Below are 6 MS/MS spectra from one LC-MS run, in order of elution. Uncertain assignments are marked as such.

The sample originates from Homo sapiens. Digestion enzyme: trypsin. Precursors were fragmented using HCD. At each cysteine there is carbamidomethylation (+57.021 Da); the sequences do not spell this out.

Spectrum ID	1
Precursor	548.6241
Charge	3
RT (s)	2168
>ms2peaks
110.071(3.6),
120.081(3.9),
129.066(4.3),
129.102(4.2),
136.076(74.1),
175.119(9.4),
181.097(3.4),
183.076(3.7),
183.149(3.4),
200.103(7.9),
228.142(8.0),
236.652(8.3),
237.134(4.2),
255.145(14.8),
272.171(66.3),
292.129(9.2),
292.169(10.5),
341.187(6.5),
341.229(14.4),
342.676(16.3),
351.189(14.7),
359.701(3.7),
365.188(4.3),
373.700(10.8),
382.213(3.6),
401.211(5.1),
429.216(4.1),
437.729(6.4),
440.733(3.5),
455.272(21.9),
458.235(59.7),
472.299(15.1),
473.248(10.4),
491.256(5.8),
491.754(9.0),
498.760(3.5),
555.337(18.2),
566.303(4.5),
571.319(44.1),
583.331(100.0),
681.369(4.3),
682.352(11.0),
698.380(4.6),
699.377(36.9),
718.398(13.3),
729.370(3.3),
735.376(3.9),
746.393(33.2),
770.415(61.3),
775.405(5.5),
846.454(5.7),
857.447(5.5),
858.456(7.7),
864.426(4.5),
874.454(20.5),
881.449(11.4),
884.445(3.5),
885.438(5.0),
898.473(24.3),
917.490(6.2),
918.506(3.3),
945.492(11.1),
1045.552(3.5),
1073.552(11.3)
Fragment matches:
175.119	y1 +R
272.171	y2 +P
401.211	y3 +E
458.235	y4 +G
571.319	y5 +L
699.377	y6 +Q
770.415	y7 +A
898.473	y8 +Q
228.142	b2 +RA
341.229	b3 +L
455.272	b4 +N
583.331	b5 +Q
292.169	b5^2
746.393	b6 +Y
373.700	b6^2
874.454	b7 +Q
437.729	b7^2
945.492	b8 +A
473.248	b8^2
1073.552	b9 +Q
735.376	b13^2
255.145	y2-NH3
681.369	y6-H2O
682.352	y6-NH3
341.187	y6-H2O^2
881.449	y8-NH3
440.733	y8-H2O^2
566.303	b5-NH3
729.370	b6-NH3
365.188	b6-NH3^2
429.216	b7-NH3^2
555.337	a5
718.398	a6
846.454	a7
917.490	a8
1045.552	a9
200.103	internal QA
292.129	internal QY
136.076	Y immonium
Rank 1: RALNQYQAQLGEPR [99%]

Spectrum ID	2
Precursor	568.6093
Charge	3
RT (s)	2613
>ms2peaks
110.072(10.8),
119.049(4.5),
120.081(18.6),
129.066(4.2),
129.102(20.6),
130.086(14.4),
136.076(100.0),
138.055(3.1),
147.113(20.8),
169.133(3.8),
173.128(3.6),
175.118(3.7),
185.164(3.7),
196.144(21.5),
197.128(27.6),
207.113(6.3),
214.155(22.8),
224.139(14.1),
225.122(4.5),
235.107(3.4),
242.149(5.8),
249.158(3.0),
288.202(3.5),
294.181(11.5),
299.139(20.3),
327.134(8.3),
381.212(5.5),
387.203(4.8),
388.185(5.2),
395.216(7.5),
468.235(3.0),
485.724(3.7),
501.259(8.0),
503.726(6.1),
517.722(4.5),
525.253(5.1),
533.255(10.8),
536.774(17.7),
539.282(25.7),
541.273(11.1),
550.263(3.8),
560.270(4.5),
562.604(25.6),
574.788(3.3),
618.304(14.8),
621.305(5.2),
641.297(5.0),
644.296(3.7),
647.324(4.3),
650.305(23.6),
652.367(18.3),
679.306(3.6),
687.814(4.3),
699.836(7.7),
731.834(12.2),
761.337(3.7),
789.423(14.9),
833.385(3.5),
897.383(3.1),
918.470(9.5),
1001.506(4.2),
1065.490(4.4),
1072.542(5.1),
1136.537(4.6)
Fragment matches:
147.113	y1 +K
294.181	y2 +F
381.212	y3 +S
539.282	y5 +GT
652.367	y6 +L
789.423	y7 +H
395.216	y7^2
918.470	y8 +E
533.255	y9^2 +M(ox)
1136.537	y10 +A
650.305	y11^2 +Y
731.834	y12^2 +Y
242.149	b2 +QL
129.102	y1-H2O
130.086	y1-NH3
1001.506	y9-CH4SO
501.259	y9-CH4SO^2
1072.542	y10-CH4SO
618.304	y11-CH4SO^2
641.297	y11-H2O^2
699.836	y12-CH4SO^2
224.139	b2-H2O
225.122	b2-NH3
387.203	b3-H2O
388.185	b3-NH3
550.263	b4-H2O
621.305	b5-H2O
897.383	b7-H2O
517.722	b8-H2O^2
214.155	a2
562.604	prec-H2O^3
207.113	internal YA-CO
235.107	internal YA
299.139	internal YY-CO
327.134	internal YY
110.072	H immonium
120.081	F immonium
136.076	Y immonium
Rank 1: QLYYAM(ox)EHLGTSFK [99%]

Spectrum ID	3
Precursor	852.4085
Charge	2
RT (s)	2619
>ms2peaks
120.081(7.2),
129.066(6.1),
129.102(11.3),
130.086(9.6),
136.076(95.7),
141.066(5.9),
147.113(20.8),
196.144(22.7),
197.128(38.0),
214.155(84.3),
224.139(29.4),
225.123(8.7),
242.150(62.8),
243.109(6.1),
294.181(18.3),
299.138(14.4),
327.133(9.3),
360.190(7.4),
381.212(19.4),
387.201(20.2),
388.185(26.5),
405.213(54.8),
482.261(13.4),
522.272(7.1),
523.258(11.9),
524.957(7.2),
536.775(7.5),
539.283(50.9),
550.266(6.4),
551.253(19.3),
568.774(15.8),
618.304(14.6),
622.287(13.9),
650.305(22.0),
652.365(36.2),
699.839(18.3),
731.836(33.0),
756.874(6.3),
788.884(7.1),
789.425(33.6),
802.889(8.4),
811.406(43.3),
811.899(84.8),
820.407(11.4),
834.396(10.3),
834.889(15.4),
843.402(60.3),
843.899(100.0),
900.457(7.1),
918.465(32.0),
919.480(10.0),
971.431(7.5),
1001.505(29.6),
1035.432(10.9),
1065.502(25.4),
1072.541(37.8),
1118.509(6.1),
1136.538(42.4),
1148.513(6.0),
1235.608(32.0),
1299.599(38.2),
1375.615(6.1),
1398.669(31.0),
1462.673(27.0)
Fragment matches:
147.113	y1 +K
294.181	y2 +F
381.212	y3 +S
482.261	y4 +T
539.283	y5 +G
652.365	y6 +L
789.425	y7 +H
918.465	y8 +E
1065.502	y9 +M(ox)
1136.538	y10 +A
568.774	y10^2
1299.599	y11 +Y
650.305	y11^2
1462.673	y12 +Y
731.836	y12^2
242.150	b2 +QL
405.213	b3 +Y
129.102	y1-H2O
130.086	y1-NH3
900.457	y8-H2O
1001.505	y9-CH4SO
1072.541	y10-CH4SO
536.775	y10-CH4SO^2
1235.608	y11-CH4SO
618.304	y11-CH4SO^2
1398.669	y12-CH4SO
699.839	y12-CH4SO^2
224.139	b2-H2O
225.123	b2-NH3
387.201	b3-H2O
388.185	b3-NH3
550.266	b4-H2O
551.253	b4-NH3
622.287	b5-NH3
1035.432	b8-NH3
1148.513	b9-NH3
214.155	a2
820.407	prec-CH4SO^2
843.402	prec-H2O^2
843.899	prec-NH3^2
299.138	internal YY-CO
327.133	internal YY
120.081	F immonium
136.076	Y immonium
Rank 1: QLYYAM(ox)EHLGTSFK [99%]

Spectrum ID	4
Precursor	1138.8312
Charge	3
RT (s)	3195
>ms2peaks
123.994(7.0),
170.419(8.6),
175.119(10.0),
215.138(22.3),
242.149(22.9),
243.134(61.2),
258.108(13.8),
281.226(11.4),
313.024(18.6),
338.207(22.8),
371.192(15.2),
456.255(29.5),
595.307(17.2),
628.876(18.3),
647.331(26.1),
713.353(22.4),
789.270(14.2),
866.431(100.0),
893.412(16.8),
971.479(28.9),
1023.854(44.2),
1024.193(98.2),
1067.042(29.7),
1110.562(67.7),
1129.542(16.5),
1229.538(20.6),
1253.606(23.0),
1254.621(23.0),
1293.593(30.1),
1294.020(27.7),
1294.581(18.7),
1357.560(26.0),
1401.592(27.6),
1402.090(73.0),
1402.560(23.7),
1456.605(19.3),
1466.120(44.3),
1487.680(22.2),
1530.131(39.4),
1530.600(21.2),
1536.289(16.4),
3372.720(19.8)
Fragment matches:
175.119	y1 +R
456.255	y4 +PPS
866.431	y8
647.331	y12^2
1357.560	y23^2
243.134	b2 +EL
338.207	b3-H2O
595.307	b5-H2O
1456.605	b12-NH3
215.138	a2
371.192	internal LQE
Rank 1: ELLQESQEEEEEEEEEMPSKDPSPEPPSR via the M+1 peak [40%] / ELLQESQ(deam)EEEEEEEEEMPSKDPSPEPPSR [20%]
A deamidated peptide is hard to tell from a heavier isotope of the unmodified one.

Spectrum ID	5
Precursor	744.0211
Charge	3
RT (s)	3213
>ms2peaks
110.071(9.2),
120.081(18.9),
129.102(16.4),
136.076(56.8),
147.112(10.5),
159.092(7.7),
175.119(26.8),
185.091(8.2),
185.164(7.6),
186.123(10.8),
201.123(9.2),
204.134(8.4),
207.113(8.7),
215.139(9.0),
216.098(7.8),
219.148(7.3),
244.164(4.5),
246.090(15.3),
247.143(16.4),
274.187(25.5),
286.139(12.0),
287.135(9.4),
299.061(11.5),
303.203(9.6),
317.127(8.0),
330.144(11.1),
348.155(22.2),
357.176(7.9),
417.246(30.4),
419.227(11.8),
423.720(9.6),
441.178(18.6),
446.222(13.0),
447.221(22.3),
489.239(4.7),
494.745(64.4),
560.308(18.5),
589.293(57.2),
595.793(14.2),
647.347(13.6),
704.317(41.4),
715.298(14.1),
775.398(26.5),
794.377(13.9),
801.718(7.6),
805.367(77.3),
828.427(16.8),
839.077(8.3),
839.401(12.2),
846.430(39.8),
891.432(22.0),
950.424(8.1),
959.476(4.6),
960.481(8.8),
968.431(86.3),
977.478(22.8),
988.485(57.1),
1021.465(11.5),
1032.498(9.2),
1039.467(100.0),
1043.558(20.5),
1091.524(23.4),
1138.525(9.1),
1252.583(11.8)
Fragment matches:
175.119	y1 +R
417.246	y3 +LE
589.293	y5 +GD
704.317	y6 +D
805.367	y7 +T
968.431	y8 +Y
1039.467	y9 +A
1138.525	y10 +V
1252.583	y11 +N
185.091	b2 +PS
348.155	b3 +Y
447.221	b4 +V
560.308	b5 +L
647.347	b6 +S
775.398	b8 +GA
846.430	b9 +A
977.478	b10 +M
1091.524	b11 +N
287.135	y2-NH3
950.424	y8-H2O
1021.465	y9-H2O
330.144	b3-H2O
828.427	b9-H2O
959.476	b10-H2O
419.227	a4
201.123	internal LS
216.098	internal SGA
246.090	internal MN
286.139	internal GDL
317.127	internal AMN
136.076	Y immonium
960.481	b10-H2O+i
Rank 1: PSYVLSGAAMNVAYTDGDLER via the M+1 peak [90%]

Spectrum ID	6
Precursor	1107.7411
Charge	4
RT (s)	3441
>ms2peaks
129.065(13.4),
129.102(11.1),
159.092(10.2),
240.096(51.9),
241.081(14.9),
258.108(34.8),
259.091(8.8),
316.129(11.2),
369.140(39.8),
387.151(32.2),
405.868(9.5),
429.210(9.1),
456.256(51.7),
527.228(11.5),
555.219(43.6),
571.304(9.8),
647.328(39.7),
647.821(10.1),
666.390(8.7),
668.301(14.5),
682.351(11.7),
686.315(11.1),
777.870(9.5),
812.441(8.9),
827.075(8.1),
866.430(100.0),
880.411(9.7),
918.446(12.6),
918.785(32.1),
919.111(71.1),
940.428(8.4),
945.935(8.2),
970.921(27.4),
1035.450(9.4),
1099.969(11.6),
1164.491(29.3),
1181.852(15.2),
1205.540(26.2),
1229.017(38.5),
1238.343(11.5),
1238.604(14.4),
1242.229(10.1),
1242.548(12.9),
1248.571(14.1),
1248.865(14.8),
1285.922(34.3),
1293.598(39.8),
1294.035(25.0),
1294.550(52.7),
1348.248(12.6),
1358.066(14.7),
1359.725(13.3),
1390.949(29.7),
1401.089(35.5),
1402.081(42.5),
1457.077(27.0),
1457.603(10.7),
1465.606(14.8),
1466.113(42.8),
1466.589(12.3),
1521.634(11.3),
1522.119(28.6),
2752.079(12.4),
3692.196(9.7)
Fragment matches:
456.256	y4
682.351	y6 +PE
866.430	y8 +PS
647.328	y12^2
970.921	y17^2
1035.450	y18^2 +E
1099.969	y19^2 +E
1164.491	y20^2 +E
1229.017	y21^2 +E
1401.089	y24^2 +SQE
1465.606	y25^2 +E
258.108	b2 +EQ
387.151	b3 +E
686.315	b5 +WI
1457.077	y25-NH3^2
240.096	b2-H2O
241.081	b2-NH3
369.140	b3-H2O
555.219	b4-H2O
668.301	b5-H2O
1238.604	b10-H2O
259.091	internal EE
316.129	internal EW
429.210	internal EWI
159.092	W immonium
1466.113	y25^2+i
Rank 1: EQEWIEAKELLQESQEEEEEEEEEMPSKDPSPEPPSR via the M+1 peak [75%] / EQEWIEAKELLQ(deam)ESQEEEEEEEEEMPSKDPSPEPPSR [10%]
A deamidated peptide is hard to tell from a heavier isotope of the unmodified one.